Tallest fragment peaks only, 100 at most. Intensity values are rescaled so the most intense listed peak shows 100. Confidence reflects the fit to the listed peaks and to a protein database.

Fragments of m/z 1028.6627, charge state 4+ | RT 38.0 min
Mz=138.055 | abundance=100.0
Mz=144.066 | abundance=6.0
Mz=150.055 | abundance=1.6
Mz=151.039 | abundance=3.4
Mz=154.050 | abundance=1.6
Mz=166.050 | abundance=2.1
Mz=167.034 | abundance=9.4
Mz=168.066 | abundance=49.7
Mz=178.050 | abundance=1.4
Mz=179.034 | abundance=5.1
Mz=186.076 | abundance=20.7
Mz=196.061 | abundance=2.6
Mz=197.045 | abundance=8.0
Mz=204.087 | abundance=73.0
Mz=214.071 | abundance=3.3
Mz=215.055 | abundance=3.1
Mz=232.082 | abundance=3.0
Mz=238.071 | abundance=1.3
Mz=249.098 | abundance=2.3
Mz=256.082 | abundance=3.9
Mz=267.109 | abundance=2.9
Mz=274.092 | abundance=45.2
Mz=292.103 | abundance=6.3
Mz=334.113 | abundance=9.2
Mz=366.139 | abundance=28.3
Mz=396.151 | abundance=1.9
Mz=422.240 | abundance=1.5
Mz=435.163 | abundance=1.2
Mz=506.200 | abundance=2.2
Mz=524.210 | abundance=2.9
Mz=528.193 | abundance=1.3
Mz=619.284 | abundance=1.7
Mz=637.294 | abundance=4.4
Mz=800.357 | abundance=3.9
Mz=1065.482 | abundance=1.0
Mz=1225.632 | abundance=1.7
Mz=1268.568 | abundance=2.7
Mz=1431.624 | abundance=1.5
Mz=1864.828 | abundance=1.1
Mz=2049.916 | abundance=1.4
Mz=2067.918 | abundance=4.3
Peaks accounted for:
ion	m/z
y3 +FQK	422.240
y9	1065.482
b2 +EH	267.109
b3 +E	396.151
b5 +GA	524.210
b6 +I	637.294
b7 +Y	800.357
b2-H2O	249.098
b4-H2O	435.163
b5-H2O	506.200
b6-H2O	619.284
ox HexNAc fragment	138.055
ox HexNAc fragment	144.066
ox HexNAc-2H2O	168.066
ox HexNAc-H2O	186.076
ox HexNAc	204.087
ox NeuAc-H2O	274.092
ox NeuAc	292.103
ox HexHexNAc	366.139
ox Hex2HexNAc	528.193
Y0	1864.828
Y1	2067.918
Plausible peptides:
* EHEGAIYPDN(+2245.80)TTDFQK via the M+1 peak 90%
Modified residues: an N-glycan of composition HexNAc5Hex4NeuAc2 on N10; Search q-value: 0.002; Source protein: Ceruloplasmin (CP, F6PQ46); Protein positions: 128-143; Taxon: Equus caballus; Precursor neutral mass: 4110.622 Da (M+1 peak)

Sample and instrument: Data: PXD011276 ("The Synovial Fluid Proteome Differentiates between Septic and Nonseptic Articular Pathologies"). Sample: Equus caballus. Sample conditions: material: synovial fluid; health: osteochondrosis; extract: ProteoMiner low-abundance protein enrichment, on-bead tryptic digest. Proteins were proteolysed with trypsin. MS/MS acquired on Q Exactive.